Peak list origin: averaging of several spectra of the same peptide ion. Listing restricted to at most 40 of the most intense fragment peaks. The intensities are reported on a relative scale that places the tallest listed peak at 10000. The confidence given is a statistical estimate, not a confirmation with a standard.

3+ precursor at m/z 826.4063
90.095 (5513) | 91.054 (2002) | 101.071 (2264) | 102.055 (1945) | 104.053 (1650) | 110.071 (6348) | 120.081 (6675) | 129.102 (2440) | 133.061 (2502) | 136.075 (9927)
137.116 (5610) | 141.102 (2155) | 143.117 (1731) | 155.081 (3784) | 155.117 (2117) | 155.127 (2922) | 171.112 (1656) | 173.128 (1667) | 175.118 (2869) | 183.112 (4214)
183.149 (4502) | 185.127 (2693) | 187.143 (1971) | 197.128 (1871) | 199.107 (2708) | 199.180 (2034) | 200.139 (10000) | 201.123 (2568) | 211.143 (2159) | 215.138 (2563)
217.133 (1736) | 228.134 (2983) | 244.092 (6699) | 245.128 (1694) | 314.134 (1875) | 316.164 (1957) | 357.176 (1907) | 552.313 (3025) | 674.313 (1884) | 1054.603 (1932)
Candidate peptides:
1. NIVDGNHQMEPGMPESFNVLLK[Label:13C(6)15N(2)] (confidence 60%)
Assigned peaks: 101.071 [Q immonium]; 102.055 [E immonium]; 104.053 [M immonium]; 110.071 [H immonium]; 120.081 [F immonium]; 137.116 [y1-H2O]; 155.127 [y1]; 200.139 [a2]; 228.134 [b2]; 314.134 [internal PES]; 674.313 [internal PESFNV]; 1054.603 [y9]

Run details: Sample organism: Escherichia coli. How were the ions fragmented? By HCD.